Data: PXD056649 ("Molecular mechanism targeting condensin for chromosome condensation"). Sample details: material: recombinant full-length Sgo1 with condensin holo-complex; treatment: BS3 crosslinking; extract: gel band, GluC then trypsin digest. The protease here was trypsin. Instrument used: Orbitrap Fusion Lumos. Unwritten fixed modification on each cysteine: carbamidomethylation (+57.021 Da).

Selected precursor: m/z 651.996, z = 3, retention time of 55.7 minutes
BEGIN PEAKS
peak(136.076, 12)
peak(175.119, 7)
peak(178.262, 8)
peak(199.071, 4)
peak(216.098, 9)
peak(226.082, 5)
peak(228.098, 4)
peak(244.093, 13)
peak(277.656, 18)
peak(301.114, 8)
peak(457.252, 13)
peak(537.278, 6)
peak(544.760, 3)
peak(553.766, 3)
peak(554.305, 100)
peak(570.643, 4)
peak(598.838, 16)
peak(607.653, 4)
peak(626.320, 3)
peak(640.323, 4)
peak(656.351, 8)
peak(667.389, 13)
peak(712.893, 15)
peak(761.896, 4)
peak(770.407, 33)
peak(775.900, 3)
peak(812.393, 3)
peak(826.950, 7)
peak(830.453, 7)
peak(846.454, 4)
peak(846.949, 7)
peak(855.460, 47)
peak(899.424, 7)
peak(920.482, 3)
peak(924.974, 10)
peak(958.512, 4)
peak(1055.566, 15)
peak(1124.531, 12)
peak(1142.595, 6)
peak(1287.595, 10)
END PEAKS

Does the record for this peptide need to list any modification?
No, nothing to report.

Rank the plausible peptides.
GSTTTVQHSPGAYIPPNAR
Estimated probability: 99%
Alternative assignments: -

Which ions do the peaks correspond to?
Y immonium 136.076
y1 175.119
b3-18 228.098
y5^2+ 277.656
y4 457.252
y5-17 537.278
b12-18^2+ 553.766
y5 554.305
y6 667.389
b8 812.393
y7 830.453
b9 899.424
y9 958.512
y10 1055.566
b12 1124.531
y11 1142.595
b13 1287.595

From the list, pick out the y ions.
y1, y4, y5, y6, y7, y9, y10 and y11.